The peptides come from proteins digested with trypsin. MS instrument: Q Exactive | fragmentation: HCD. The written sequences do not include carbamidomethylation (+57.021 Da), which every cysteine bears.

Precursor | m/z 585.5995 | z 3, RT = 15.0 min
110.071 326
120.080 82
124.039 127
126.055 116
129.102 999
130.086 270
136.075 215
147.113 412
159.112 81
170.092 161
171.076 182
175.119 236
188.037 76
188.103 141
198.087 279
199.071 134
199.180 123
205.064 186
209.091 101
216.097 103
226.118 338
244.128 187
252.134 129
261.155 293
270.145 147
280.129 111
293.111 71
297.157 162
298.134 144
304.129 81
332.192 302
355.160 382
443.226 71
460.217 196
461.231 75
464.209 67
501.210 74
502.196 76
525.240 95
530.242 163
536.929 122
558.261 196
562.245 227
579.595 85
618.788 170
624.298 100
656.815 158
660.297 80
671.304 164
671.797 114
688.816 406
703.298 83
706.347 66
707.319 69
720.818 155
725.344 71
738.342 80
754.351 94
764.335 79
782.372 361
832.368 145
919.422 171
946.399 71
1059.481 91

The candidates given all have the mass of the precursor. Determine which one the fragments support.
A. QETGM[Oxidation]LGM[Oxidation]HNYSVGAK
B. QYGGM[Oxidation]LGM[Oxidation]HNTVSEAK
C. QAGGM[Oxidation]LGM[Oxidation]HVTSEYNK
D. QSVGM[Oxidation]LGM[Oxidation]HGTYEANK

D, that is, QSVGM[Oxidation]LGM[Oxidation]HGTYEANK. Count of matched b and y ions: 1 for A, 2 for B, 3 for C and 13 for D.

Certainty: 99%
Assignments: immonium H = 110.071 | y(1)-18 = 129.102 | y(1)-17 = 130.086 | immonium Y = 136.075 | y(1) = 147.113 | a(2) = 188.103 | b(2)-18 = 198.087 | b(2)-17 = 199.071 | internal GM[Oxidation] = 205.064 | b(2) = 216.097 | y(2)-17 = 244.128 | y(2) = 261.155 | internal YE = 293.111 | b(3)-18 = 297.157 | y(3) = 332.192 | b(4)-17 = 355.160 | y(4)-18 = 443.226 | y(8)^2 = 460.217 | y(4) = 461.231 | b(5)-18 = 501.210 | b(5)-17 = 502.196 | y(10)-64^2 = 530.242 | y(10)^2 = 562.245 | precursor-18^3 = 579.595 | y(11)^2 = 618.788 | y(5) = 624.298 | y(13)-64^2 = 688.816 | b(13)-18^2 = 703.298 | y(13)^2 = 720.818 | y(6) = 725.344 | y(7) = 782.372 | y(8) = 919.422 | y(10)-64 = 1059.481